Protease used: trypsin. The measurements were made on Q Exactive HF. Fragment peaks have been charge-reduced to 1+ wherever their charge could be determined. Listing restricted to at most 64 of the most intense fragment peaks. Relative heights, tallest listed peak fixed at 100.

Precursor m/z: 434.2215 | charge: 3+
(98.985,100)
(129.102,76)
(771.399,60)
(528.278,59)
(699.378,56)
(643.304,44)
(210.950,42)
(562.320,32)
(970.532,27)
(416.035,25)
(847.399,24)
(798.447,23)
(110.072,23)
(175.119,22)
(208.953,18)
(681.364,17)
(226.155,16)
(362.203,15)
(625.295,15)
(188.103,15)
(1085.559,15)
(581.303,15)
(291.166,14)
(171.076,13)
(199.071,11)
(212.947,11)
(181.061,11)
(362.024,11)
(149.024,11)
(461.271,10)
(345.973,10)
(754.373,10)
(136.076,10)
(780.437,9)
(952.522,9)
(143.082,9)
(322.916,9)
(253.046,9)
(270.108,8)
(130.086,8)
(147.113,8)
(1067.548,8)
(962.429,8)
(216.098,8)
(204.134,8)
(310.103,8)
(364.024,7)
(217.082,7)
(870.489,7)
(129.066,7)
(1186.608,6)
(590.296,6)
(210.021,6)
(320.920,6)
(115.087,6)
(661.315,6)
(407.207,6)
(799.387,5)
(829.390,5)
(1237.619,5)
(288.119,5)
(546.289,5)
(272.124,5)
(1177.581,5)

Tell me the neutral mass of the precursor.
The calculation (m/z − 1.00728) × 3 returns 1299.643 Da.

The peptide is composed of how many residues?
The peptide has 13 residues.

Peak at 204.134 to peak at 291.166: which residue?
The residue matching the gap of 87.032 is serine (S), residue mass 87.032.

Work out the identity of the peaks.
147.113 is y1, 204.134 is y2, 291.166 is y3, 362.203 is y4, 461.271 is y5, 562.320 is y6, 699.378 is y7, 798.447 is y8, 970.532 is y10, 1085.559 is y11, 1186.608 is y12, 216.098 is b2, 129.102 is y1-H2O, 130.086 is y1-NH3, 681.364 is y7-H2O, 780.437 is y8-H2O, 952.522 is y10-H2O, 1067.548 is y11-H2O, 199.071 is b2-NH3, 188.103 is a2, 270.108 is int(DTA-H2O), 288.119 is int(DTA), 110.072 is imm(H)

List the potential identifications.
NTDTAVHTVASGK
How sure: 99%

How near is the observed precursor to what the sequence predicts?
Expected m/z 434.2212; deviation +0.6 ppm.

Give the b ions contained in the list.
b2.

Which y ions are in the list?
y1, y2, y3, y4, y5, y6, y7, y8, y10, y11 and y12.